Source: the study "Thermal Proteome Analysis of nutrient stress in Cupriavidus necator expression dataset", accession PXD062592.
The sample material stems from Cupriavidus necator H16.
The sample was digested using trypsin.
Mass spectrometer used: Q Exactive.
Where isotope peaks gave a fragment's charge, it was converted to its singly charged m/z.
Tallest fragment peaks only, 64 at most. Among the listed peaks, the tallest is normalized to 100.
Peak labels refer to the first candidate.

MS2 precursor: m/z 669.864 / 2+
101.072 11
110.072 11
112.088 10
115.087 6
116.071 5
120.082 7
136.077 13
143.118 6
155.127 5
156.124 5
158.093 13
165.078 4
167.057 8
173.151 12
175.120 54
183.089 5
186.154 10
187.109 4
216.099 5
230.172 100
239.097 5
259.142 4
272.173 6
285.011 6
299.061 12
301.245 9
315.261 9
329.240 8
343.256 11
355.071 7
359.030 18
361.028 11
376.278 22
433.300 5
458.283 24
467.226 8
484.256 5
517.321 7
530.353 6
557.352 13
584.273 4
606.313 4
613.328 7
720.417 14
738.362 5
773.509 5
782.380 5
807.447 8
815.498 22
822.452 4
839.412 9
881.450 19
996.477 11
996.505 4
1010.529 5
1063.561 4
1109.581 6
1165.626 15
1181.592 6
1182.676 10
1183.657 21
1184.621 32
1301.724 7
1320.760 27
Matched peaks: y1 +R at 175.120 | y6 at 782.380 | y7 +V at 881.450 | y8 +D at 996.477 | b1 +(tmt)-L at 343.256 | b2 +D at 458.283 | b3 +V at 557.352 | b4 +Y at 720.417 | b5 +S at 807.447 | b7 +QQ at 1063.561 | y1-NH3 at 158.093 | y2-NH3 at 259.142 | a1 at 315.261 | Q immonium at 101.072 | R-NH3 immonium at 112.088 | Y immonium at 136.077 | tag ion at 230.172
Proposed sequence: (tmt)-LDVYSQQTR
Confidence: very strong
Other candidates: none in contention
PTMs: a TMT 6/10/11-plex tag on the N-terminus; Chemical formula: C55[13C]4H96N15[15N]O19; Monoisotopic mass: 1337.7142 Da; Backbone bonds with an ion: 7 of 8; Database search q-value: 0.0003; Precursor neutral mass: 1337.713 Da